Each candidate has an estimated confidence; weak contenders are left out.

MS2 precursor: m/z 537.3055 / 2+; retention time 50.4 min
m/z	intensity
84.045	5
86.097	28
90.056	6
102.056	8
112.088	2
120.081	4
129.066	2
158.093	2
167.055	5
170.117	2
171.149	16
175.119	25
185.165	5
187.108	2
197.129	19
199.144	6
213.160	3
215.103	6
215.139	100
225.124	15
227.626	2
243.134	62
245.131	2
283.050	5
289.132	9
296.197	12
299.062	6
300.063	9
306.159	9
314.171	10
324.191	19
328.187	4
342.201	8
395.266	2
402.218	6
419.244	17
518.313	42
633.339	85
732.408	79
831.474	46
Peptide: ELVVDVLMR
Assignment confidence: 0.99
Modifications: none; Mass error: +1.3 ppm; Share of listed intensity explained: 89%; Bond coverage: 7 of 8; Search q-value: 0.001; Species: Myxococcus xanthus; Neutral mass: 1072.596 Da
Assignments:
immonium E-H2O	84.05
immonium L/I	86.10
a1	102.06
immonium R-NH3	112.09
y1-NH3	158.09
int VV-CO	171.15
y1	175.12
int LV-CO	185.17
int VD-CO	187.11
int VV	199.14
int LV	213.16
int VD	215.10
a2	215.14
b2-H2O	225.12
b2	243.13
int LM	245.13
y2-NH3	289.13
y2	306.16
int VVD	314.17
b3-H2O	324.19
int DVL	328.19
b3	342.20
y3-NH3	402.22
y3	419.24
y4	518.31
y5	633.34
y6	732.41
y7	831.47

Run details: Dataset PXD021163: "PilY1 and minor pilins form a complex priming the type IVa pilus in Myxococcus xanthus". The origin of the sample is Myxococcus xanthus DK 1622. Experimental condition: strain: DK1622 derivative. Proteolysis: trypsin. Tandem mass spectra were obtained on Q Exactive.